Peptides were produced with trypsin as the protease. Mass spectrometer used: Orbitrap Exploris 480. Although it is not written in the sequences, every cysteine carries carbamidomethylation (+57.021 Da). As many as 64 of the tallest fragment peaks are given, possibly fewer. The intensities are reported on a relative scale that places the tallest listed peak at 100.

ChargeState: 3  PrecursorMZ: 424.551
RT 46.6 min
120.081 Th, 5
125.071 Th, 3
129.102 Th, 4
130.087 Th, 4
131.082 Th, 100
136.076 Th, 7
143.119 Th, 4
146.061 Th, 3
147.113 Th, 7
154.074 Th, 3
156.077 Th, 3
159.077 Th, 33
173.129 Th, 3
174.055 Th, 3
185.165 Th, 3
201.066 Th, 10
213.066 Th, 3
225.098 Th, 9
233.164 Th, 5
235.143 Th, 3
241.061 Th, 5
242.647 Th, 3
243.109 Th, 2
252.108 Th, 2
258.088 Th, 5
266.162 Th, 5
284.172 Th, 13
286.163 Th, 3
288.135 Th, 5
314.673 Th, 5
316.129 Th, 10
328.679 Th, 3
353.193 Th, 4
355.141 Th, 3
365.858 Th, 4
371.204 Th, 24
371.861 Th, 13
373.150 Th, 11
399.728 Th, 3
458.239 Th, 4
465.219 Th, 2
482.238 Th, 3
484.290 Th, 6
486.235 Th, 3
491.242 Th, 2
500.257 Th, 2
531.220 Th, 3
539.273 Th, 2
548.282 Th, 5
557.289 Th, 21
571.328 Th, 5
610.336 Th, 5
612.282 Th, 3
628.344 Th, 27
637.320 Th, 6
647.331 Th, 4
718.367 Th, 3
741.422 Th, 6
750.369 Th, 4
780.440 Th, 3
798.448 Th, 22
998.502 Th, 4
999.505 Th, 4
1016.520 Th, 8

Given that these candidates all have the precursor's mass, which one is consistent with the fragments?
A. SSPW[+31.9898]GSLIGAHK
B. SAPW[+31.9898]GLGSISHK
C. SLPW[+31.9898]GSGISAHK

B - SAPW[+31.9898]GLGSISHK.

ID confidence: 90%
Peak annotations: {"129.102": "y1-H2O", "130.087": "y1-NH3", "131.082": "a2", "147.113": "y1", "159.077": "b2", "225.098": "internal-SH", "242.647": "y4^2+", "266.162": "y2-H2O", "284.172": "y2", "286.163": "y5^2+", "288.135": "internal-PW[+31.9898]-CO", "314.673": "y6^2+", "316.129": "internal-PW[+31.9898]", "353.193": "y3-H2O", "371.204": "y3", "371.861": "y10^3+", "373.150": "internal-PW[+31.9898]G", "399.728": "y8^2+", "484.290": "y4", "486.235": "internal-PW[+31.9898]GL", "500.257": "y9-NH3^2+", "531.220": "b5", "548.282": "y10-H2O^2+", "557.289": "y10^2+", "571.328": "y5", "610.336": "y6-H2O", "628.344": "y6", "741.422": "y7", "780.440": "y8-H2O", "798.448": "y8", "998.502": "y9-H2O", "999.505": "y9-NH3", "1016.520": "y9"}